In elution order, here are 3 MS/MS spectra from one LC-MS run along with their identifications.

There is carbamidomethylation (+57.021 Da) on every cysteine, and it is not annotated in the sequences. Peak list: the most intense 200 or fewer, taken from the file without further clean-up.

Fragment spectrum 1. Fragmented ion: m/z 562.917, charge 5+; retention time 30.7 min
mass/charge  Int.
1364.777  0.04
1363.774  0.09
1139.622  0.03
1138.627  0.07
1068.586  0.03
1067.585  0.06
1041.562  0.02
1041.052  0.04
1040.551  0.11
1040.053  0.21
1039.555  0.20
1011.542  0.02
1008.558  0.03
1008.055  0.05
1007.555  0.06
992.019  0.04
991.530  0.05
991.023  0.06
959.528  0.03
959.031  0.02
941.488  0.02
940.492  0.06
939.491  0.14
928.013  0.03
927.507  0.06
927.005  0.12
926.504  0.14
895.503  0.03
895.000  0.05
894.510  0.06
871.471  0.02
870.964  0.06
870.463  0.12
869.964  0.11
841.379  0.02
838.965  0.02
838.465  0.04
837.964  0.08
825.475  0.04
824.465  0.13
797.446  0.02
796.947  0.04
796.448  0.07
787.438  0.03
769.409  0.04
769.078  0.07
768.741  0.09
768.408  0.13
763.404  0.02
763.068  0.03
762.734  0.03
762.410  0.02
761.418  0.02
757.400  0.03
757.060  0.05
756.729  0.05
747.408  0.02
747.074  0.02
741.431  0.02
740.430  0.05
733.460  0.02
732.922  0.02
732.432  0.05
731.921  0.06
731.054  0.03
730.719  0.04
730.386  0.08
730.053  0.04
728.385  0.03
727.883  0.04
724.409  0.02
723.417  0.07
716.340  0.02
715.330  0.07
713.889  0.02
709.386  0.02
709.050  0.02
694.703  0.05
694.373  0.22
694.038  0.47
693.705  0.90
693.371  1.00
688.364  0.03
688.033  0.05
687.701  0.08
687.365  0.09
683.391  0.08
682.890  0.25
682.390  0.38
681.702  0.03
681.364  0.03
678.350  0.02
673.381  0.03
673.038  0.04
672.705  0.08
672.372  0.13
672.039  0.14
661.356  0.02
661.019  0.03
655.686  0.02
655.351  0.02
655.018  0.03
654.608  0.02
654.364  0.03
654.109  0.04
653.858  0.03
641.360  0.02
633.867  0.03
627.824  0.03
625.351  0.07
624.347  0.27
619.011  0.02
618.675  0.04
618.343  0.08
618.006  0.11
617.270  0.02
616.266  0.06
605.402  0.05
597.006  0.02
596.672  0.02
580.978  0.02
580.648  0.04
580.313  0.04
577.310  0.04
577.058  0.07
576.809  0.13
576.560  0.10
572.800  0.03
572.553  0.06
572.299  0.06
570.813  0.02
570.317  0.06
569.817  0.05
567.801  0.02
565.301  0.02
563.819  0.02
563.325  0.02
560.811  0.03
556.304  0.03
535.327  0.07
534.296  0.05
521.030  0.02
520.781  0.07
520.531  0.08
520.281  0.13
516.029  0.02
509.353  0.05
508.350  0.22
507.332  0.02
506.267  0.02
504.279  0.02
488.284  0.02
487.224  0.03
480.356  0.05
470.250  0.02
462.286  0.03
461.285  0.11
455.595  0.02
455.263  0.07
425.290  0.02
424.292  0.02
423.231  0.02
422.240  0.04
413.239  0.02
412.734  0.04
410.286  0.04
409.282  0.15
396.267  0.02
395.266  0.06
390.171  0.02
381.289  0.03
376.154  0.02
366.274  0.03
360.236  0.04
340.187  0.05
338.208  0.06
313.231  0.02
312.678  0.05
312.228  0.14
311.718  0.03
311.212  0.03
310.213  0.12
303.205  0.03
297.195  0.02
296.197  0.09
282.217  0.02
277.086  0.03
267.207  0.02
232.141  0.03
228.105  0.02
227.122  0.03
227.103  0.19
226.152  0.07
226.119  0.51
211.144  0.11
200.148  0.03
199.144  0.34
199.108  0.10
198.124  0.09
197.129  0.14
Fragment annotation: 232.141: y2, 360.236: y3, 461.285: y4, 624.347: y5, 312.678: y5²⁺, 723.417: y6, 824.465: y7, 412.734: y7²⁺, 939.491: y8, 470.250: y8²⁺, 1067.585: y9, 534.296: y9²⁺, 1138.627: y10, 569.817: y10²⁺, 633.867: y11²⁺, 1363.774: y12, 682.390: y12²⁺, 455.263: y12³⁺, 731.921: y13²⁺, 488.284: y13³⁺, 796.448: y14²⁺, 869.964: y15²⁺, 580.313: y15³⁺, 926.504: y16²⁺, 618.006: y16³⁺, 991.023: y17²⁺, 661.019: y17³⁺, 1039.555: y18²⁺, 693.371: y18³⁺, 768.408: y20³⁺, 199.144: b2, 312.228: b3, 409.282: b4, 508.350: b5, 605.402: b6, 733.460: b7, 560.811: y10-H2O²⁺, 787.438: y14-H2O²⁺, 837.964: y15-CH4SO²⁺, 894.510: y16-CH4SO²⁺, 959.031: y17-CH4SO²⁺, 1007.555: y18-CH4SO²⁺, 381.289: a4, 480.356: a5, 197.129: internal-PV, 198.124: internal-PQ-CO, 199.108: internal-PE-CO, 211.144: internal-LP, 226.119: internal-PQ, 227.103: internal-PE, 277.086: internal-M[Oxidation]E, 297.195: internal-PKA, 310.213: internal-VLP, 340.187: internal-PEI, 376.154: internal-M[Oxidation]EV, 390.171: internal-EIM[Oxidation], 422.240: internal-PVPQ, 425.290: internal-PKAK, 487.224: internal-PEIM[Oxidation], 565.301: internal-PQPEI, 616.266: internal-PEIM[Oxidation]E, 641.360: internal-PKAKDT, 715.330: internal-PEIM[Oxidation]EV, 200.148: b2 isotope, 227.122: internal-PQ isotope, 228.105: internal-PE isotope, 313.231: b3 isotope, 410.286: b4 isotope, 413.239: y7²⁺ isotope, 455.595: y12³⁺ isotope, 462.286: y4 isotope, 509.353: b5 isotope, 570.317: y10²⁺ isotope, 580.648: y15³⁺ isotope, 580.978: y15³⁺ 2nd isotope, 617.270: internal-PEIM[Oxidation]E isotope, 618.343: y16³⁺ isotope, 618.675: y16³⁺ 2nd isotope, 619.011: y16³⁺ 3rd isotope, 625.351: y5 isotope, 661.356: y17³⁺ isotope, 682.890: y12²⁺ isotope, 683.391: y12²⁺ 2nd isotope, 693.705: y18³⁺ isotope, 694.038: y18³⁺ 2nd isotope, 694.373: y18³⁺ 3rd isotope, 716.340: internal-PEIM[Oxidation]EV isotope, 768.741: y20³⁺ isotope, 769.078: y20³⁺ 2nd isotope, 769.409: y20³⁺ 3rd isotope, 796.947: y14²⁺ isotope, 797.446: y14²⁺ 2nd isotope, 825.475: y7 isotope, 838.465: y15-CH4SO²⁺ isotope, 838.965: y15-CH4SO²⁺ 2nd isotope, 870.463: y15²⁺ isotope, 870.964: y15²⁺ 2nd isotope, 871.471: y15²⁺ 3rd isotope, 927.005: y16²⁺ isotope, 927.507: y16²⁺ 2nd isotope, 928.013: y16²⁺ 3rd isotope, 940.492: y8 isotope, 941.488: y8 2nd isotope, 959.528: y17-CH4SO²⁺ isotope, 991.530: y17²⁺ isotope, 1008.055: y18-CH4SO²⁺ isotope, 1008.558: y18-CH4SO²⁺ 2nd isotope, 1040.053: y18²⁺ isotope, 1040.551: y18²⁺ 2nd isotope, 1041.052: y18²⁺ 3rd isotope, 1068.586: y9 isotope, 1139.622: y10 isotope, 1364.777: y12 isotope
Best hit: VVLPVPQPEIM[Oxidation]EVPKAKDTVYTKGR
Estimated confidence: high
Formula: C127H212N32O37S
Source protein: Beta-casein (CSN2, P05814)
Protein's organism: Homo sapiens

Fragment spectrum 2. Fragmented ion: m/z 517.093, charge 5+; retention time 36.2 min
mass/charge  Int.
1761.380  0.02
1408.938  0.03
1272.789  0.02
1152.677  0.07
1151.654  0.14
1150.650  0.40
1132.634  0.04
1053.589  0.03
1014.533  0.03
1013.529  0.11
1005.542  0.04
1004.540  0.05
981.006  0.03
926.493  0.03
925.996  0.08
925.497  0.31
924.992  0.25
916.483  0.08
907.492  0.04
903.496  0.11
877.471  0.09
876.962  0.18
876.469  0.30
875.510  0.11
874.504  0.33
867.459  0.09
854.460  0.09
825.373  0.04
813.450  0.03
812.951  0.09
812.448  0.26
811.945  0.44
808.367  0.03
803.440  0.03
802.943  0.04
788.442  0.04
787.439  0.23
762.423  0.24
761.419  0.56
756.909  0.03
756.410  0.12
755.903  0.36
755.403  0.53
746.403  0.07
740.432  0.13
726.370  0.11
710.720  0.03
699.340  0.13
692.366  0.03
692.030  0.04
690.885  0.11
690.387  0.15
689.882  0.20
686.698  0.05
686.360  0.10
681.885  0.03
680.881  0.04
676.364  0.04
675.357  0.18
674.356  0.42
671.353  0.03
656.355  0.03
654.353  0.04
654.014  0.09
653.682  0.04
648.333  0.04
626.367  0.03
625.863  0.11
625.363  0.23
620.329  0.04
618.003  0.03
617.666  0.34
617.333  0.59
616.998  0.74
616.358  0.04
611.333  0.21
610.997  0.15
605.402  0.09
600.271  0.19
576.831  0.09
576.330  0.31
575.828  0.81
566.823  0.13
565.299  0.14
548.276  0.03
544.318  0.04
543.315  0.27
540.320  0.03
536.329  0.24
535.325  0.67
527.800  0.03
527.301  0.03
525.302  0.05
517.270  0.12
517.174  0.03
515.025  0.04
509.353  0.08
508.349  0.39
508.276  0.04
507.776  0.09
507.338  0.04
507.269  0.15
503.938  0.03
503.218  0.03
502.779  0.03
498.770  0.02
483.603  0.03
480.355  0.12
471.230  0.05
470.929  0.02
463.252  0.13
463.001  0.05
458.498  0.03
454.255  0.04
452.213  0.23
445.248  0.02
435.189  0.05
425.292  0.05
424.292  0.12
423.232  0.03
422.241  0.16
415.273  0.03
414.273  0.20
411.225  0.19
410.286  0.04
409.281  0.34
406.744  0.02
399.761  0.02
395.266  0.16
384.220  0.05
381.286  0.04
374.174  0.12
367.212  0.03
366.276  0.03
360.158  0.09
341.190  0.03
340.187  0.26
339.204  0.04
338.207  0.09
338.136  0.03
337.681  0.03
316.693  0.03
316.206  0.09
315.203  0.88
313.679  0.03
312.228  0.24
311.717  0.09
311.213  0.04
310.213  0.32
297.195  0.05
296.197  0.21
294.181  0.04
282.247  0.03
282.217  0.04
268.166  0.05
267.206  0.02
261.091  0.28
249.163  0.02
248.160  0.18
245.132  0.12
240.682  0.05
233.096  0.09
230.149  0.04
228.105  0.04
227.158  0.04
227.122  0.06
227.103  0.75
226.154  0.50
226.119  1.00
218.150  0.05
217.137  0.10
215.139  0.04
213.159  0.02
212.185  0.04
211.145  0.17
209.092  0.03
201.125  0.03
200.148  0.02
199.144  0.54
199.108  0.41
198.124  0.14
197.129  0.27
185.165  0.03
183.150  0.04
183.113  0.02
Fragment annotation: 248.160: y2, 411.225: y3, 726.370: y6, 854.460: y7, 463.252: y8²⁺, 1053.589: y9, 527.301: y9²⁺, 1150.650: y10, 575.828: y10²⁺, 384.220: y10³⁺, 625.363: y11²⁺, 689.882: y12²⁺, 755.403: y13²⁺, 503.938: y13³⁺, 811.945: y14²⁺, 876.469: y15²⁺, 924.992: y16²⁺, 616.998: y16³⁺, 692.030: y18³⁺, 199.144: b2, 312.228: b3, 409.281: b4, 508.349: b5, 605.402: b6, 230.149: y2-H2O, 907.492: y8-H2O, 1132.634: y10-H2O, 566.823: y10-H2O²⁺, 616.358: y11-H2O²⁺, 680.881: y12-H2O²⁺, 746.403: y13-H2O²⁺, 802.943: y14-H2O²⁺, 867.459: y15-H2O²⁺, 916.483: y16-NH3²⁺, 381.286: a4, 480.355: a5, 294.181: internal-PVP, 297.195: internal-PKA, 310.213: internal-VLP, 340.187: internal-PEI, 360.158: internal-MEV, 374.174: internal-EIM, 422.241: internal-PVPQ, 452.213: internal-PQPE, 471.230: internal-PEIM, 503.218: internal-EIME, 565.299: internal-PQPEI, 600.271: internal-PEIME, 648.333: internal-PVPQPE, 699.340: internal-PEIMEV, 200.148: b2 isotope, 249.163: y2 isotope, 311.213: internal-VLP isotope, 341.190: internal-PEI isotope, 410.286: b4 isotope, 509.353: b5 isotope, 527.800: y9²⁺ isotope, 576.330: y10²⁺ isotope, 576.831: y10²⁺ 2nd isotope, 617.333: y16³⁺ isotope, 617.666: y16³⁺ 2nd isotope, 618.003: y16³⁺ 3rd isotope, 625.863: y11²⁺ isotope, 626.367: y11²⁺ 2nd isotope, 690.387: y12²⁺ isotope, 690.885: y12²⁺ 2nd isotope, 692.366: y18³⁺ isotope, 755.903: y13²⁺ isotope, 756.410: y13²⁺ 2nd isotope, 756.909: y13²⁺ 3rd isotope, 803.440: y14-H2O²⁺ isotope, 812.448: y14²⁺ isotope, 812.951: y14²⁺ 2nd isotope, 813.450: y14²⁺ 3rd isotope, 925.497: y16²⁺ isotope, 925.996: y16²⁺ 2nd isotope, 926.493: y16²⁺ 3rd isotope, 1151.654: y10 isotope
Best hit: VVLPVPQPEIMEVPKAKDTVYTK
Estimated confidence: high
Formula: C119H197N27O34S
Source protein: Beta-casein (CSN2, P05814)
Protein's organism: Homo sapiens

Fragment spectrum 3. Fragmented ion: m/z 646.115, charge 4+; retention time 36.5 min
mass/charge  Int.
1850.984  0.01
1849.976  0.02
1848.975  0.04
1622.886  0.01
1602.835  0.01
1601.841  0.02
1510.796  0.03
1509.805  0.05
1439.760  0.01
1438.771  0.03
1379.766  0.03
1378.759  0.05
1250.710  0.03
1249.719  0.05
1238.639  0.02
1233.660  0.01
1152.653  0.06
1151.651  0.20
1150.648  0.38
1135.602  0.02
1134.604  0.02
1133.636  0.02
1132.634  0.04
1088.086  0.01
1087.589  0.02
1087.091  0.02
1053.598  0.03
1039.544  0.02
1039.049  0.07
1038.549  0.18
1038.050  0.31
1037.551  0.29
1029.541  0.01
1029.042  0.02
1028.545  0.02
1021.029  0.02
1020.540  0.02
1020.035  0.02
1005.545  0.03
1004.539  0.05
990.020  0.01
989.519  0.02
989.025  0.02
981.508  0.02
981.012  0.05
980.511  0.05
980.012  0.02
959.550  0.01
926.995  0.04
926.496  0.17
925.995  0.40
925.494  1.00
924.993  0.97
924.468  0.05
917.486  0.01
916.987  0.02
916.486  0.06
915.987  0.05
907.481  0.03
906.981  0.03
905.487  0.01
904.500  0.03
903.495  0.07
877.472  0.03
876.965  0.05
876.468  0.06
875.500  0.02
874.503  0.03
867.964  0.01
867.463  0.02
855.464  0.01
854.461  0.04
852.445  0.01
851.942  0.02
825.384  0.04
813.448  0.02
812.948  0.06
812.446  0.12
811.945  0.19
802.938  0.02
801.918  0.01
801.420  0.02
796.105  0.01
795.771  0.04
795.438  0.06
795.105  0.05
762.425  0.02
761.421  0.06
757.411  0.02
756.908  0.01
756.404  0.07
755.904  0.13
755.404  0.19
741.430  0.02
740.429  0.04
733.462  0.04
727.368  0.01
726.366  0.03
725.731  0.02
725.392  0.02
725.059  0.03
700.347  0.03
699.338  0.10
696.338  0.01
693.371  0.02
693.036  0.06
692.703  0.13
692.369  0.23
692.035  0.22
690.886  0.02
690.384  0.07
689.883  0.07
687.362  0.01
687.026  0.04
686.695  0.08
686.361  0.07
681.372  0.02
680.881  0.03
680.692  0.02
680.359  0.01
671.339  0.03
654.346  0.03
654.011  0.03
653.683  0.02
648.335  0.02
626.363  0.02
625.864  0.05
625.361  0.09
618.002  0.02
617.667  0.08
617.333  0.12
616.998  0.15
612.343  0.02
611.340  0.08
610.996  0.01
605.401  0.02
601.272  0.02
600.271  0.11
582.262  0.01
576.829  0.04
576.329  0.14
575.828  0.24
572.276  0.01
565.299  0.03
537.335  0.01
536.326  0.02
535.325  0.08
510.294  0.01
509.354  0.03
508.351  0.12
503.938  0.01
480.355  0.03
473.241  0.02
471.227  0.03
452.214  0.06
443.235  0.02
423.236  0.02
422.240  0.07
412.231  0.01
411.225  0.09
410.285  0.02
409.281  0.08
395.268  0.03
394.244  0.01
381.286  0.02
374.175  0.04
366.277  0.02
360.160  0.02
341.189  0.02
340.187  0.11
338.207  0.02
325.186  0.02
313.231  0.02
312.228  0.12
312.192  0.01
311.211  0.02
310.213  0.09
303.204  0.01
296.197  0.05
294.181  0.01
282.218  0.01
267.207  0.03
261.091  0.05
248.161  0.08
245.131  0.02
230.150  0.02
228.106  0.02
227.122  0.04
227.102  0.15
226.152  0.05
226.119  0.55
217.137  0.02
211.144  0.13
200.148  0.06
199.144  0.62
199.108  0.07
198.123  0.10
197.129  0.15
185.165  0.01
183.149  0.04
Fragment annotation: 248.161: y2, 411.225: y3, 510.294: y4, 611.340: y5, 726.366: y6, 854.461: y7, 1053.598: y9, 1150.648: y10, 575.828: y10²⁺, 1249.719: y11, 625.361: y11²⁺, 1378.759: y12, 689.883: y12²⁺, 1509.805: y13, 755.404: y13²⁺, 503.938: y13³⁺, 1622.886: y14, 811.945: y14²⁺, 876.468: y15²⁺, 1848.975: y16, 924.993: y16²⁺, 616.998: y16³⁺, 989.025: y17²⁺, 1037.551: y18²⁺, 692.035: y18³⁺, 1087.091: y19²⁺, 725.059: y19³⁺, 795.105: y21³⁺, 199.144: b2, 312.228: b3, 409.281: b4, 508.351: b5, 605.401: b6, 733.462: b7, 959.550: b9, 230.150: y2-H2O, 1132.634: y10-H2O, 680.881: y12-H2O²⁺, 681.372: y12-NH3²⁺, 802.938: y14-H2O²⁺, 867.463: y15-H2O²⁺, 915.987: y16-H2O²⁺, 980.012: y17-H2O²⁺, 980.511: y17-NH3²⁺, 1028.545: y18-H2O²⁺, 381.286: a4, 480.355: a5, 183.149: internal-LP-CO, 197.129: internal-PV, 198.123: internal-PQ-CO, 199.108: internal-PE-CO, 211.144: internal-LP, 217.137: internal-IM-CO, 226.119: internal-PQ, 227.102: internal-PE, 245.131: internal-IM, 261.091: internal-ME, 294.181: internal-PVP, 310.213: internal-VLP, 325.186: internal-VPQ, 340.187: internal-PEI, 360.160: internal-MEV, 374.175: internal-EIM, 422.240: internal-PVPQ, 452.214: internal-PQPE, 471.227: internal-PEIM, 473.241: internal-IMEV, 565.299: internal-PQPEI, 600.271: internal-PEIME, 648.335: internal-PVPQPE, 696.338: internal-PQPEIM, 699.338: internal-PEIMEV, 200.148: b2 isotope, 227.122: internal-PQ isotope, 228.106: internal-PE isotope, 313.231: b3 isotope, 341.189: internal-PEI isotope, 410.285: b4 isotope, 412.231: y3 isotope, 509.354: b5 isotope, 576.329: y10²⁺ isotope, 576.829: y10²⁺ 2nd isotope, 601.272: internal-PEIME isotope, 612.343: y5 isotope, 617.333: y16³⁺ isotope, 617.667: y16³⁺ 2nd isotope, 618.002: y16³⁺ 3rd isotope, 625.864: y11²⁺ isotope, 626.363: y11²⁺ 2nd isotope, 690.384: y12²⁺ isotope, 690.886: y12²⁺ 2nd isotope, 692.369: y18³⁺ isotope, 692.703: y18³⁺ 2nd isotope, 693.036: y18³⁺ 3rd isotope, 700.347: internal-PEIMEV isotope, 725.392: y19³⁺ isotope, 725.731: y19³⁺ 2nd isotope, 727.368: y6 isotope, 755.904: y13²⁺ isotope, 756.404: y13²⁺ 2nd isotope, 756.908: y13²⁺ 3rd isotope, 795.438: y21³⁺ isotope, 795.771: y21³⁺ 2nd isotope, 796.105: y21³⁺ 3rd isotope, 812.446: y14²⁺ isotope, 812.948: y14²⁺ 2nd isotope, 813.448: y14²⁺ 3rd isotope, 855.464: y7 isotope, 867.964: y15-H2O²⁺ isotope, 876.965: y15²⁺ isotope, 877.472: y15²⁺ 2nd isotope, 916.486: y16-H2O²⁺ isotope, 916.987: y16-H2O²⁺ 2nd isotope, 917.486: y16-H2O²⁺ 3rd isotope, 925.494: y16²⁺ isotope, 925.995: y16²⁺ 2nd isotope, 926.496: y16²⁺ 3rd isotope, 981.012: y17-NH3²⁺ isotope, 981.508: y17-NH3²⁺ 2nd isotope, 989.519: y17²⁺ isotope, 990.020: y17²⁺ 2nd isotope, 1029.042: y18-H2O²⁺ isotope, 1029.541: y18-H2O²⁺ 2nd isotope, 1038.050: y18²⁺ isotope, 1038.549: y18²⁺ 2nd isotope, 1039.049: y18²⁺ 3rd isotope, 1087.589: y19²⁺ isotope, 1088.086: y19²⁺ 2nd isotope, 1133.636: y10-H2O isotope, 1151.651: y10 isotope, 1152.653: y10 2nd isotope, 1379.766: y12 isotope, 1510.796: y13 isotope, 1849.976: y16 isotope, 1850.984: y16 2nd isotope
Best hit: VVLPVPQPEIMEVPKAKDTVYTK
Estimated confidence: high
Formula: C119H197N27O34S
Source protein: Beta-casein (CSN2, P05814)
Protein's organism: Homo sapiens

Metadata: Taxon: Homo sapiens. Sample details: material: breast milk. Peptide fragmentation: HCD.